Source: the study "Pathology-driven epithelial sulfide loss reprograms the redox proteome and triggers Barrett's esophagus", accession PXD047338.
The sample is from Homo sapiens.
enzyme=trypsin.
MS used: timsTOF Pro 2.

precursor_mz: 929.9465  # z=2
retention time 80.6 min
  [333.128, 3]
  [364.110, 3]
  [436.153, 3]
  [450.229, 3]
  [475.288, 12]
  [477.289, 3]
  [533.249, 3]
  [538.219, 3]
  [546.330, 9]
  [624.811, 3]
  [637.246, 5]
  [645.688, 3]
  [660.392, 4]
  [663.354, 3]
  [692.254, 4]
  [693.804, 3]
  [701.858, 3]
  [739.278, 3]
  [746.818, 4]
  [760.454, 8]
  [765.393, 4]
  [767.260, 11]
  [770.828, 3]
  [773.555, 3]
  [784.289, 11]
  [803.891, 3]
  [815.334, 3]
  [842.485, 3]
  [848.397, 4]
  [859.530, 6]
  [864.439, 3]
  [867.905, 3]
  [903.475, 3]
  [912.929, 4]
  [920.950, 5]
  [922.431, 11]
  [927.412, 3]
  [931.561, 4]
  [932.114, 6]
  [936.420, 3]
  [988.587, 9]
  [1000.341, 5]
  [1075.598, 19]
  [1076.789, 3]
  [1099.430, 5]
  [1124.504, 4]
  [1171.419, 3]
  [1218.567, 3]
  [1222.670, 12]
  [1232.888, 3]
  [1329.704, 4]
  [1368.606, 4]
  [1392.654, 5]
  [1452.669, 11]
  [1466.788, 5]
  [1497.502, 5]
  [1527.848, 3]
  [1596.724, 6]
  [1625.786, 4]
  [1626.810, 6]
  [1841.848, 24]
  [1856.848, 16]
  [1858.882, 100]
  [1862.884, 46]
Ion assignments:
ion	m/z
prec	1858.88
y11	1075.60
y12	1222.67
y5	475.29
b7-NH3	767.26
b7	784.29
y10	988.59
y6	546.33
y8	760.45
y9	859.53
prec-H2O++	920.95
b10	1099.43
b4	436.15
y9-NH3	842.49
Candidate: M[Oxidation]SSNSNFSEVTLAGLASK
ID confidence: high
Next best: -
Calculated mass: 1857.8778 Da
Precursor error: +0.3 ppm
Matched intensity: 44%
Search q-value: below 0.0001
Measured neutral mass: 1857.878 Da